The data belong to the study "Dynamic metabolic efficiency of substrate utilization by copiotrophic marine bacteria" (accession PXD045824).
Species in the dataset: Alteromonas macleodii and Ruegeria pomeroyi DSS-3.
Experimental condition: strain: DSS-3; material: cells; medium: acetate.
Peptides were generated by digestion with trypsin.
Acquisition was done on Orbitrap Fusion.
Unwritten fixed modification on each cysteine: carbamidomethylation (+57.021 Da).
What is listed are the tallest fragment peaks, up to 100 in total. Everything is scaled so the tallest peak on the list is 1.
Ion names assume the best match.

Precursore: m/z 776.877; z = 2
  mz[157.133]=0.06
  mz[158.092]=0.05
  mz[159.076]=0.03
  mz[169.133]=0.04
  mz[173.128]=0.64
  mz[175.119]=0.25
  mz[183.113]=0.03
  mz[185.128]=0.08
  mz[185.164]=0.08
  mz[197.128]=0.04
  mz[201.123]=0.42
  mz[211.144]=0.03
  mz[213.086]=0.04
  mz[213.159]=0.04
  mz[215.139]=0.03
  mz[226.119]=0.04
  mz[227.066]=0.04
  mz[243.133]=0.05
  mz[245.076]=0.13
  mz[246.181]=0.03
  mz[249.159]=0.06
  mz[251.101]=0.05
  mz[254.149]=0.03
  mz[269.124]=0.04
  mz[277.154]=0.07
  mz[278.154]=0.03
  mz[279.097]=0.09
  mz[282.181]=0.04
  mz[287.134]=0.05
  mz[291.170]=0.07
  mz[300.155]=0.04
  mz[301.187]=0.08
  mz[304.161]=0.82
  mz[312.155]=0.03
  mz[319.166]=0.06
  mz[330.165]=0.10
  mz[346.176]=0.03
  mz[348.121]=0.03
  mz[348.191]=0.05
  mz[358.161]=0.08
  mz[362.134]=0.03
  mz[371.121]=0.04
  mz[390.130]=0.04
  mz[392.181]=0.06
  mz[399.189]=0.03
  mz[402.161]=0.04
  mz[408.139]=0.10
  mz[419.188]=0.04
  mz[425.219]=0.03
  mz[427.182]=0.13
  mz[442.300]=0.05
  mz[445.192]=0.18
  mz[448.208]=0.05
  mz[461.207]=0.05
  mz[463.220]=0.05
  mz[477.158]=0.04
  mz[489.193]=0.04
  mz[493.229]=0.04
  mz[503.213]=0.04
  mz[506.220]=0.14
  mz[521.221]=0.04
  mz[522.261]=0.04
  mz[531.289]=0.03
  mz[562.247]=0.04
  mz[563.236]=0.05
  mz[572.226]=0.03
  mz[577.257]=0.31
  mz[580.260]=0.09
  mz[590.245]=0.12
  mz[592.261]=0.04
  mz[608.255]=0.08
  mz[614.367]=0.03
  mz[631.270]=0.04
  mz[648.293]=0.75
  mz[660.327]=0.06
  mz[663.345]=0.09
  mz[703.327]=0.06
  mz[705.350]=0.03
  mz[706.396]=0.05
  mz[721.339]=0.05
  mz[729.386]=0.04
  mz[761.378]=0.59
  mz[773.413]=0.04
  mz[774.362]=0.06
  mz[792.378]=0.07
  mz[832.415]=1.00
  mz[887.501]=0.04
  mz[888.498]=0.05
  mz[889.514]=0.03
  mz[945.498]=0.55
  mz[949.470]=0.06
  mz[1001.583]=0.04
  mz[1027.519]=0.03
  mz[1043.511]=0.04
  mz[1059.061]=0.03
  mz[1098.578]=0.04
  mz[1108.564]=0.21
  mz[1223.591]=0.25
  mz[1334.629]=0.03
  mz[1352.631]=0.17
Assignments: 175.119 -> y1 +R | 304.161 -> y2 +E | 419.188 -> y3 +D | 506.220 -> y4 +S | 577.257 -> y5 +A | 648.293 -> y6 +A | 761.378 -> y7 +I | 832.415 -> y8 +A | 945.498 -> y9 +L | 1108.564 -> y10 +Y | 1223.591 -> y11 +D | 1352.631 -> y12 +E | 201.123 -> b2 +SL | 330.165 -> b3 +E | 445.192 -> b4 +D | 608.255 -> b5 +Y | 721.339 -> b6 +L | 792.378 -> b7 +A | 158.092 -> y1-17 | 287.134 -> y2-17 | 402.161 -> y3-17 | 489.193 -> y4-17 | 631.270 -> y6-17 | 1334.629 -> y12-18 | 183.113 -> b2-18 | 312.155 -> b3-18 | 427.182 -> b4-18 | 590.245 -> b5-18 | 703.327 -> b6-18 | 774.362 -> b7-18 | 173.128 -> a2 | 580.260 -> a5 | 157.133 -> internal-LA-28 | 159.076 -> internal-AS | 185.128 -> internal-LA | 215.139 -> internal-LE-28 | 227.066 -> internal-ED-18 | 243.133 -> internal-LE | 245.076 -> internal-ED | 249.159 -> internal-YL-28 | 251.101 -> internal-DY-28 | 277.154 -> internal-YL | 279.097 -> internal-DY | 348.191 -> internal-YLA | 358.161 -> internal-LED | 390.130 -> internal-EDY-18 | 392.181 -> internal-DYL | 408.139 -> internal-EDY | 463.220 -> internal-DYLA | 521.221 -> internal-LEDY
Leading candidate: SLEDYLAIAASDER - firm, 99%
Modifications: none; Elemental formula: C66H105N17O26; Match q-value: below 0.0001; Protein match: Peptidoglycan-binding protein, putative (SPO3617, Q5LME6); Precursor neutral mass: 1551.739 Da; Stretches of unproven order: S1-L2